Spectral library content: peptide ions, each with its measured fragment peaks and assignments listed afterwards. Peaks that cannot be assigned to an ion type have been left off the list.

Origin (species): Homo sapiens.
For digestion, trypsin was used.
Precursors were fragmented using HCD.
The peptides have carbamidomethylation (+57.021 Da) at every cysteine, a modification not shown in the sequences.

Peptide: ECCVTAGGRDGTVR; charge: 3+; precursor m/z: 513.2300
495.259 [1.000] "y(10) 2+"
624.808 [0.737] "y(12) 2+"
544.793 [0.568] "y(11) 2+"
129.066 [0.340] "internal AG"
444.735 [0.255] "y(9) 2+"
133.043 [0.227] "imm. C(cam)"
175.119 [0.224] "y(1)"
232.111 [0.202] "internal CV-CO"
432.256 [0.187] "y(4)"
409.217 [0.177] "y(8) 2+"
800.401 [0.135] "y(8)-NH3"
272.070 [0.133] "b(2)-H2O"
432.099 [0.104] "b(3)-H2O"
972.484 [0.087] "y(10)-NH3"
871.436 [0.084] "y(9)-NH3"
173.092 [0.065] "internal TA"
145.097 [0.057] "internal TA-CO"
704.825 [0.054] "y(13) 2+"
290.080 [0.052] "b(2)"
547.282 [0.051] "y(5)"
102.055 [0.051] "a(1)"
260.106 [0.044] "internal CV"
616.299 [0.043] "y(12)-NH3 2+"
743.380 [0.036] "y(7)-NH3"
486.748 [0.034] "y(10)-NH3 2+"
361.153 [0.034] "internal CVT"
486.254 [0.033] "y(10)-H2O 2+"
615.805 [0.031] "y(12)-H2O 2+"
101.071 [0.030] "internal AG-CO"
262.085 [0.029] "a(2)"
Probability correct: 90%